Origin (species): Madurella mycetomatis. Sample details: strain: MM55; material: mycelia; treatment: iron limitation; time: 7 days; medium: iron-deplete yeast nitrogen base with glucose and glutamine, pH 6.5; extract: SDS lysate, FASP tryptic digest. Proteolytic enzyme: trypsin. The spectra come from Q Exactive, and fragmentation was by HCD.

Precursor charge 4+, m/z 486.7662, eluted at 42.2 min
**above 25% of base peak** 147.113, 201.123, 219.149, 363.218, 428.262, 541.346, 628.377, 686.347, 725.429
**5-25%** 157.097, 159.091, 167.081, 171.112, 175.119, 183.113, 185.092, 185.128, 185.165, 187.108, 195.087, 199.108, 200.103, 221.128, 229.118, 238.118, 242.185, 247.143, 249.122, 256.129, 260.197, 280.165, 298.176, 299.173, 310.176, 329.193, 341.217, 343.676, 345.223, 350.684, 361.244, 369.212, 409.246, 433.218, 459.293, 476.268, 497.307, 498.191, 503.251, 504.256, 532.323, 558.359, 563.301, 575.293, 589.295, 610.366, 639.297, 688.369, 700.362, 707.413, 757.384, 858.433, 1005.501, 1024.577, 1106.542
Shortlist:
1. LDLKPTGLTFTGHSDTLK: 0.99
Mods: none; Elemental formula: C87H142N22O28; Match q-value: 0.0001; Organism: Madurella mycetomatis; Stretches of unproven order: L1-D2, L3-L8
What each peak is: 201.123 a2, 147.113 y1, 858.433 y8, 757.384 y7, 256.129 int PTG, 563.301 y5, 260.197 y2, 1005.501 y9, 238.118 int PTG-18, 1106.542 y10, 229.118 b2, 700.362 y6, 242.185 y2-18, 361.244 y3, 369.212 int PTGL, 350.684 y6^2+, 476.268 y4, 707.413 b7-18, 503.251 y9^2+